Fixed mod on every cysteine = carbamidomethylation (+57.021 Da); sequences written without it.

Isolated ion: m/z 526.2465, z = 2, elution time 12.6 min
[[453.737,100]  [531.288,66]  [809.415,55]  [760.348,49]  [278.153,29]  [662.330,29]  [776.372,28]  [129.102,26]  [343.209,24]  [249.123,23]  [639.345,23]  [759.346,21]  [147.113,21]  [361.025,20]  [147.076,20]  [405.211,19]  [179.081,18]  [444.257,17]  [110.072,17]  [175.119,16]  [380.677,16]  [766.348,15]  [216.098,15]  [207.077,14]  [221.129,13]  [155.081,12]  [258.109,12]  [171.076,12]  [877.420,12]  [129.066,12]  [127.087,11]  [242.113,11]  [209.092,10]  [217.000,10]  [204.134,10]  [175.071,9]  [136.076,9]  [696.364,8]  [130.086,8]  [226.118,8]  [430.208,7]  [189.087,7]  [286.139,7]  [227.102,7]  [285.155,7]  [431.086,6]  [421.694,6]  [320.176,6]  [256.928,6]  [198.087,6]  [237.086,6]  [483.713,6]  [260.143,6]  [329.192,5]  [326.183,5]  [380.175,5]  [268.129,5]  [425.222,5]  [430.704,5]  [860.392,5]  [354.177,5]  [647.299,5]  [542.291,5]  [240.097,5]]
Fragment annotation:
y1	175.119
y3	343.209
y4	444.257
y5	531.288
y6	662.330
y7	776.372
y8	877.420
b2	175.071
y3-NH3	326.183
y7-NH3	759.346
y7-NH3^2	380.175
y8-NH3	860.392
y8-H2O^2	430.208
y8-NH3^2	430.704
b3-H2O	258.109
a2	147.076
internal STP-H2O	268.129
internal STP	286.139
Likeliest peptide: SSTNMSTPAR
Assignment confidence: high, 99%
Modified residues: none
Elemental formula: C40H70N14O17S
Calculated monoisotopic mass: 1050.4764 Da
Matched intensity: 30%
From protein: WD40 repeat-containing protein (A0A0F7SEN4)
Protein's organism: Phaffia rhodozyma
Neutral mass: 1050.478 Da

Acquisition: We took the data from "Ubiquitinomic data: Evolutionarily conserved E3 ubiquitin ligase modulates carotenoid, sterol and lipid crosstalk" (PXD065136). The sample was prepared from Phaffia rhodozyma. Experimental condition: strain: CBS 6938; material: cells; time: 12 h culture; extract: K-ε-GG ubiquitin remnant peptide enrichment. The digest was prepared with trypsin. Fragment spectra were generated by HCD and measured on Q Exactive HF-X.